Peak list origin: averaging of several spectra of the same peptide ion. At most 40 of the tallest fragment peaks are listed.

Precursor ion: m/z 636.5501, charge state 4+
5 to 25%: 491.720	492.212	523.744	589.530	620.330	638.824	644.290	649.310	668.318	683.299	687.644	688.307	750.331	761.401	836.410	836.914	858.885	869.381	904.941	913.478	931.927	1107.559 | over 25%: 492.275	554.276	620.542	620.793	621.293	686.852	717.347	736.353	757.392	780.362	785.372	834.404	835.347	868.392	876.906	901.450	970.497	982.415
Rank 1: (+42.01)-M(+15.99)FGFGHHGQNPPAHGGVHQPTFK [99%]
Share of listed intensity explained: 59%; Cleavages seen: 14 of 22
Explained peaks: 492.275 y4 | 620.330 y5 +Q | 757.392 y6 +H | 913.478 y8 +GV | 970.497 y9 +G | 1107.559 y10 +H | 554.276 y10 2+ | 686.852 y13 2+ +PPA | 836.410 y16 2+ +GQN | 904.941 y17 2+ +H | 649.310 y18 3+ +H | 668.318 y19 3+ +G | 717.347 y20 3+ +F | 736.353 y21 3+ +G | 785.372 y22 3+ +F | 835.347 b16-H2O 2+ | 620.542 p-CH4SO 4+ | 620.793 p-CH4SO 4+ M+1 | 836.914 y16 2+ M+1

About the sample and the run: Species of origin: Zea mays. Fragmentation was done with CID.